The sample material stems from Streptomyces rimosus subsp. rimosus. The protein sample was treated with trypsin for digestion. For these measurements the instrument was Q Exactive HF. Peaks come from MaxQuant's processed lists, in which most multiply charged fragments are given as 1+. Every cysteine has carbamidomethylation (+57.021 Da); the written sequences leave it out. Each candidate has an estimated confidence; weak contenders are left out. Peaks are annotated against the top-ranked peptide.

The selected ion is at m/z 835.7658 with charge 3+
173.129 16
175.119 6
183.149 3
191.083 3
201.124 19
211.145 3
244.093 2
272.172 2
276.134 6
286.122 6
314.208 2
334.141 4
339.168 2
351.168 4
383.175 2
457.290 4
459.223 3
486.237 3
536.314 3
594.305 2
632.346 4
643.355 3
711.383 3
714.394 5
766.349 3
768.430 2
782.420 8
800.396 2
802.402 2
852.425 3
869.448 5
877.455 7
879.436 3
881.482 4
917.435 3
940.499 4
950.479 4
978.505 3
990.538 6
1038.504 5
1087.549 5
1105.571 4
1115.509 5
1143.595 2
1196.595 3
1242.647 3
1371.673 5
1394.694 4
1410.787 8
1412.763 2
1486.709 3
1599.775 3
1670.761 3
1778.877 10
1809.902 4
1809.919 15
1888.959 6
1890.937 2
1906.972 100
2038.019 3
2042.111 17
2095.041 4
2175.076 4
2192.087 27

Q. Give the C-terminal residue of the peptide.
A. Residue: lysine (K).

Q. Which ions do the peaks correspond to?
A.
y4 457.290
y6 +AD 643.355
y7 +A 714.394
y8 +Y 877.455
y9 +L 990.538
y10 +D 1105.571
y12 +EH 1371.673
y13 +D 1486.709
y14 +L 1599.775
y14²⁺ 800.396
y16 +PL 1809.919
y17 +P 1906.972
y18 +M 2038.019
y19 +G 2095.041
y20 +P 2192.087
b2 +SL 201.124
b3 +L 314.208
y10-H2O 1087.549
y17-H2O 1888.959
y20-NH3 2175.076
a2 173.129
int. LP-CO 183.149
int. LP 211.145
int. PGM 286.122
int. PGMP 383.175

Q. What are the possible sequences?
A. SLLPGMPPLLDEHDLYAADRPGK
Confidence in the match: 99%

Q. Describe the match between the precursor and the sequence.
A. Since the calculated m/z is 835.7651, the error works out to +0.9 ppm.

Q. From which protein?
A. Lactonase, 7-bladed beta-propeller (SRIMR7_34160, A0ABY3ZA52), residues 59 to 81.

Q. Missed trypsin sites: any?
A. Count: 0.

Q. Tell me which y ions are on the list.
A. y4, y6, y7, y8, y9, y10, y12, y13, y14, y16, y17, y18, y19 and y20.